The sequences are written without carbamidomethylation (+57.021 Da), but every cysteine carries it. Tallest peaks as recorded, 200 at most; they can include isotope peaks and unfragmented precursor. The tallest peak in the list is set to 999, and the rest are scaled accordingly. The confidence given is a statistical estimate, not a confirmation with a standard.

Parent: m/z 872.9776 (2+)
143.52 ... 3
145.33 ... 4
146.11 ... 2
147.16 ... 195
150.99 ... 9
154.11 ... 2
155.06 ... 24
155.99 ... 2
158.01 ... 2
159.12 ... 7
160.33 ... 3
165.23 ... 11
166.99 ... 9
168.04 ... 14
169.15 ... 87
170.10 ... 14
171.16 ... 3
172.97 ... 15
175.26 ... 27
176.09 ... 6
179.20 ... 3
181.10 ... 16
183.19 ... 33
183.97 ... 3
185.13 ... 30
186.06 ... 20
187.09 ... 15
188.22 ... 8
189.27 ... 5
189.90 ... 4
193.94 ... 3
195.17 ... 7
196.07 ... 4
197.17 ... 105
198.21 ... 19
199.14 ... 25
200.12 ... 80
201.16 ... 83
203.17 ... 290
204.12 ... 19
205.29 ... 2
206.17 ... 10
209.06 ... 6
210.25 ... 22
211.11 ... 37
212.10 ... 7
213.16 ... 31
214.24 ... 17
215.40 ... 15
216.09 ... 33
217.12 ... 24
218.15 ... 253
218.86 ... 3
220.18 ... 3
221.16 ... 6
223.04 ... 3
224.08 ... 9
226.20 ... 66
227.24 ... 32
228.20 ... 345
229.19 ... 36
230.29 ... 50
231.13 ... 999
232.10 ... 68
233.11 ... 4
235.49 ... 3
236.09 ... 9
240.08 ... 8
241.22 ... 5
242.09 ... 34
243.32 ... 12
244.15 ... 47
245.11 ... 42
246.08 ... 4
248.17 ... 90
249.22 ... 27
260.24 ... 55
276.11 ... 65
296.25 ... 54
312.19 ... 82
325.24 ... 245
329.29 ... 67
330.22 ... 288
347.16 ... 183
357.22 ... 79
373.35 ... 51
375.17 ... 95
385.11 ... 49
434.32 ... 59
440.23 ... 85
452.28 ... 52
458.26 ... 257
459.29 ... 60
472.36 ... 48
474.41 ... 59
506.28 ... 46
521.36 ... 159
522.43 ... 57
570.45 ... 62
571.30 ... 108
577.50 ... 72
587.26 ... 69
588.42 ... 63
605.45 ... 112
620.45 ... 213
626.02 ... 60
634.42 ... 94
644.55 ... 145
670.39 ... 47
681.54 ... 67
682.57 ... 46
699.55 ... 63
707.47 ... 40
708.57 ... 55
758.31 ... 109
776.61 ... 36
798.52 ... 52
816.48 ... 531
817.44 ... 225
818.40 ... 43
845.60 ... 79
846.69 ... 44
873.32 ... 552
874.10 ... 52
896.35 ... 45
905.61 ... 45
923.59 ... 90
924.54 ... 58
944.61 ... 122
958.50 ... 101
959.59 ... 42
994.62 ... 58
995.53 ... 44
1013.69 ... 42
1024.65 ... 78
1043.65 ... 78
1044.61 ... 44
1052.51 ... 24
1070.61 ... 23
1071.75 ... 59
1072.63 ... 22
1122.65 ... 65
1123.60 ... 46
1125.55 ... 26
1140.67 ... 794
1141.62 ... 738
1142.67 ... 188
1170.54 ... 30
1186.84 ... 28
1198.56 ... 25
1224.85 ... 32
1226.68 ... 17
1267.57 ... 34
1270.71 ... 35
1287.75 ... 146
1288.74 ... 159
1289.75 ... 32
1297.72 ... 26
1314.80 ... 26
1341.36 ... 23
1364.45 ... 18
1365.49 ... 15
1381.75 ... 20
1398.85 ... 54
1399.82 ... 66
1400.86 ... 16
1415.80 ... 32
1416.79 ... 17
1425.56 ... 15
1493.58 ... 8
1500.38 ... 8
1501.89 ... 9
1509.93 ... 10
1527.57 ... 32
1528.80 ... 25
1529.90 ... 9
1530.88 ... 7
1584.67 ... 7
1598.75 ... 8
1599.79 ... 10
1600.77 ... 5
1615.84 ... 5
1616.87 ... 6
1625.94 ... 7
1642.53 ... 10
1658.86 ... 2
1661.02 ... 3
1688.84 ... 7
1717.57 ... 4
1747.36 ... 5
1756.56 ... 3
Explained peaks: 231.13: b2; 1140.67: y11; 816.48: y8; 203.17: a2; 330.22: b3; 458.26: b4; 218.15: y2; 817.44: y8 iso1; 620.45: y6; 147.16: y1; 347.16: y3; 521.36: y5; 1287.75: y12; 644.55: y12^2; 944.61: y9; 605.45: b5; 758.31: y14^2; 571.30: y11^2; 440.23: b4-H2O; 201.16: y2-NH3; 312.19: b3-H2O; 200.12: y2-H2O; 1043.65: y10; 587.26: b5-H2O; 329.29: y3-H2O; 1122.65: y11-H2O; 459.29: b4 iso1; 434.32: y4; 708.57: y13^2; 798.52: y8-H2O; 1044.61: y10 iso1; 1270.71: y12-NH3; 1415.80: y13; 1224.85: b11; 213.16: b2-H2O; 1381.75: b13-NH3; 1416.79: y13 iso1
Ranked matches:
  TEVQFPVKPVVSSEAK (0.99)
Mass error: -0.0 ppm | Share of listed intensity explained: 49% | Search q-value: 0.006 | Specificity: one end was not made by the enzyme

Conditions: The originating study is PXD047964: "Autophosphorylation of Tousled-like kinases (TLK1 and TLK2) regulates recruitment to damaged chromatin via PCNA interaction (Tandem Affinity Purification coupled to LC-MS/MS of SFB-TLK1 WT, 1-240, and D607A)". Organism of origin: Homo sapiens. Sample conditions: strain: HEK293T; material: cells; treatment: tandem affinity purification with SFB-TLK1 bait; extract: streptavidin and S-protein affinity purified complexes. The enzyme used for digestion was trypsin. MS/MS acquired on Orbitrap Fusion Lumos. Expect fragment mass errors of up to 0.5 m/z.